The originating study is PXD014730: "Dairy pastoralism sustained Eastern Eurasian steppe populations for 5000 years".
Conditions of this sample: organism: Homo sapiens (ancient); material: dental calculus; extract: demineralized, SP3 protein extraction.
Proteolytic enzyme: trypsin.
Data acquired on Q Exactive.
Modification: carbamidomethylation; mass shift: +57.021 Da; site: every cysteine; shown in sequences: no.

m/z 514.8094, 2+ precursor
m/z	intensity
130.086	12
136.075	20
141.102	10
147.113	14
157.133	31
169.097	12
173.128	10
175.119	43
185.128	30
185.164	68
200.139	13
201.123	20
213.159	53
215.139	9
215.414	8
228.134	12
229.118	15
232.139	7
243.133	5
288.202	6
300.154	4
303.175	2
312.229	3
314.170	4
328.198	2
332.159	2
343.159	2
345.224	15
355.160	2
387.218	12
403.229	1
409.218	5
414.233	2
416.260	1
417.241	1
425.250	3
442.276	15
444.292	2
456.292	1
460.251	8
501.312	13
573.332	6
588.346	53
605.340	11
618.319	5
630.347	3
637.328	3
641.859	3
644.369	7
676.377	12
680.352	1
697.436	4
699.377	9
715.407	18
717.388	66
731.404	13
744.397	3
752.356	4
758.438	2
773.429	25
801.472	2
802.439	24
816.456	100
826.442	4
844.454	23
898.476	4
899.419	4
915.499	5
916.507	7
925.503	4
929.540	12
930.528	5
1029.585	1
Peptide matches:
1. VLVESGIVGR - 90%
2. VLVESGVIGR - 5%
The order of two neighbouring residues is in doubt.
Formula: C45H81N13O14
Mass error: +1.6 ppm
Share of listed intensity explained: 49%
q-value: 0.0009
Residues the ladder does not order: I7-V8
Labelled peaks under the best match:
175.119,y1
232.139,y2
444.292,y4
501.312,y5
588.346,y6
717.388,y7
816.456,y8
929.540,y9
213.159,b2
312.229,b3
699.377,y7-H2O
185.164,a2
201.123,int VE-CO
229.118,int VE